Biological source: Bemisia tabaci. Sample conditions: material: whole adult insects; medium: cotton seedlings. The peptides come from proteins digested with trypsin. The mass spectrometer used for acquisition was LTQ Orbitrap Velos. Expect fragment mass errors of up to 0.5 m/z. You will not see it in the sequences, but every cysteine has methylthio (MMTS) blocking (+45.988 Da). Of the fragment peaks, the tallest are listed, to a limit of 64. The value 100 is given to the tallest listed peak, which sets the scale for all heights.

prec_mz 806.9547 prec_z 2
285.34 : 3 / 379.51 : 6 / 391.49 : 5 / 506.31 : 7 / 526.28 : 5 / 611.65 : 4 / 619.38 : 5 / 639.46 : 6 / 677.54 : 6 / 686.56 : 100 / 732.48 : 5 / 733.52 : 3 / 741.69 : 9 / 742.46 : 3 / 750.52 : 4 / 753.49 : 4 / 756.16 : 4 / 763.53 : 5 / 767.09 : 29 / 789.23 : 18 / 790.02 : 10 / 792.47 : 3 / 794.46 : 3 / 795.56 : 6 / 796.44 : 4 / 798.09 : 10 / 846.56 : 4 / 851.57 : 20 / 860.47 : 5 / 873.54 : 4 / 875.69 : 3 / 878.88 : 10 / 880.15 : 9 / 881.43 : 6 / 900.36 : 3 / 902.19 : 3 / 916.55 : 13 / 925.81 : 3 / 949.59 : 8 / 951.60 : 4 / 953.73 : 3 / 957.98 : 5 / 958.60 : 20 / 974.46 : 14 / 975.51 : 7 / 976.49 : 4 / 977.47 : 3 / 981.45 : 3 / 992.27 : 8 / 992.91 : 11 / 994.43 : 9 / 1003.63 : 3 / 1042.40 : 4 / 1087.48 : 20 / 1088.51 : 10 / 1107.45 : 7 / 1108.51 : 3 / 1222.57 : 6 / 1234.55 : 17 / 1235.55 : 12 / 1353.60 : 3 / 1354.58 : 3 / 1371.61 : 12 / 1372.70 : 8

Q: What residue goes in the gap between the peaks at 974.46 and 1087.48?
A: The gap amounts to 113.02; the matching residue is leucine or isoleucine (L/I) at residue mass 113.08.

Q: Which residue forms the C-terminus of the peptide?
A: The residue is lysine (K).

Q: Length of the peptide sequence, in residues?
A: 13 amino acid residues.

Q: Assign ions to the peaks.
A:
- 860.47: y7
- 974.46: y8 +N
- 1087.48: y9 +L
- 1234.55: y10 +F
- 1371.61: y11 +H
- 686.56: y11²⁺
- 526.28: b4
- 881.43: b7 +LNQ
- 994.43: b8 +I
- 1107.45: b9 +I
- 1222.57: b10 +D
- 798.09: precursor-H2O²⁺
- 975.51: y8+i
- 1088.51: y9+i
- 1108.51: b9+i
- 1235.55: y10+i
- 1372.70: y11+i

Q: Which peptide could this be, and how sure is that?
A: IQHFLNQIIDMLK, probability 0.90